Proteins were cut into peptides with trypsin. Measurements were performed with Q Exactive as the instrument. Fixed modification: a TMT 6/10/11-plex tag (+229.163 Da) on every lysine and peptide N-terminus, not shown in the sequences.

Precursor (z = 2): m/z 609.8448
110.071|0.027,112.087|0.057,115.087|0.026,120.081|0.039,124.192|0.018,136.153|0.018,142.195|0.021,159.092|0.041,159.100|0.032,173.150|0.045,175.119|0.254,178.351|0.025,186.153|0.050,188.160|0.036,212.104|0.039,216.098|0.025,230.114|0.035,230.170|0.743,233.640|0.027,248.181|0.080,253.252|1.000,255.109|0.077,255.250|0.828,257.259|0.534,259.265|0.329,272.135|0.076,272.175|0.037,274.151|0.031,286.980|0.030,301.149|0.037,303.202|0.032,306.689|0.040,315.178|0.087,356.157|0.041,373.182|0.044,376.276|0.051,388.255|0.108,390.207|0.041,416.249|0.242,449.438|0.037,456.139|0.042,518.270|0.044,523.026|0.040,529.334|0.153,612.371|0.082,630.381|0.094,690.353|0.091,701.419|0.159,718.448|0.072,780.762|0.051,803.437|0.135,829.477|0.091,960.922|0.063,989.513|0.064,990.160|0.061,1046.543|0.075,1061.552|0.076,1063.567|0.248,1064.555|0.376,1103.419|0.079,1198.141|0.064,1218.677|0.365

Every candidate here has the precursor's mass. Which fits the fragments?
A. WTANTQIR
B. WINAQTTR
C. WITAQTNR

Answer: C (WITAQTNR). b and y ions matched in the spectrum: 3 for A, 5 for B and 10 for C.

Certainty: 99%
Fragment ions:
- 112.087: immonium R-17
- 159.092: immonium W
- 175.119: y1
- 230.170: cleaved tag
- 272.135: y2-17
- 301.149: internal TAQ
- 373.182: y3-17
- 388.255: a1
- 390.207: y3
- 416.249: b1
- 518.270: y4
- 529.334: b2
- 612.371: b3-18
- 630.381: b3
- 690.353: y6
- 701.419: b4
- 803.437: y7
- 829.477: b5
- 1218.677: prec